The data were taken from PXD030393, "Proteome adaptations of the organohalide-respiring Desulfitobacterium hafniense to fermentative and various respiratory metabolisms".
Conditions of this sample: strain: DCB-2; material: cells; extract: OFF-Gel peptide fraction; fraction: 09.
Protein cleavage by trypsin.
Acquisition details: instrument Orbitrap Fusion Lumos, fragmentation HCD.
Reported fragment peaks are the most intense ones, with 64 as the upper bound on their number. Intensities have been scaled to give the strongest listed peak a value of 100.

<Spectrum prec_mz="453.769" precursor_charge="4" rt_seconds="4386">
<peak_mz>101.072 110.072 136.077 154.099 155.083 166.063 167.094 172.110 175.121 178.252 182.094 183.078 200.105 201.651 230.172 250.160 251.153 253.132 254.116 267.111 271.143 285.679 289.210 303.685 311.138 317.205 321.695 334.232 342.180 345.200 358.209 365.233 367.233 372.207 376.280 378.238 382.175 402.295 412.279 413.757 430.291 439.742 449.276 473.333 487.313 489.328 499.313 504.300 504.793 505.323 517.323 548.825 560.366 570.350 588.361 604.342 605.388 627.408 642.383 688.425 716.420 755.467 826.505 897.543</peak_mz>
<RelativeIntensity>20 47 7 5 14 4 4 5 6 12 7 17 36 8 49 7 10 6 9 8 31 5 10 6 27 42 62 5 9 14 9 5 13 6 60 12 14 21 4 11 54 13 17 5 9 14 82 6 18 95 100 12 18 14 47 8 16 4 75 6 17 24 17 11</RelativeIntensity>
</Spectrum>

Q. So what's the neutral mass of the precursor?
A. Computed: 1811.047 Da. Method: (m/z − 1.00728) × 4.

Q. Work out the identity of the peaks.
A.
b3: 517.323
y2: 505.323
b3-H2O: 499.313
y3: 642.383
y3++: 321.695
y1: 376.280
b2: 430.291
intact tag: 230.172
b4: 588.361
imm H: 110.072
b1: 317.205
AQ internal: 200.105
AQA internal: 271.143
y4: 755.467
a2: 402.295
imm Q: 101.072
y7-NH3++: 504.793
a4: 560.366
b5: 716.420
y5: 826.505
y6++: 449.276
b4-H2O: 570.350
a3: 489.328
y8++: 548.825
y4++: 378.238
y5++: 413.757
y6: 897.543
LH internal: 251.153
a1: 289.210
y2-H2O: 487.313
AQAA internal: 342.180
HE internal: 267.111
y9-NH3++: 604.342
a5: 688.425
y7-H2O++: 504.300
AQ-CO internal: 172.110
b2-H2O: 412.279

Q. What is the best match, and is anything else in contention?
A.
  [TMT6plex]-SISAQAQAALHEK[TMT6plex] 99%

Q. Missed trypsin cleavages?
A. Zero.

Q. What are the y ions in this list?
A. y1, y2, y3, y4, y5, y6 and y8.

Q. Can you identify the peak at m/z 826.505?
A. m/z 826.505 is due to y5, that is, the last 5 residues (ALHEK), charge 1+.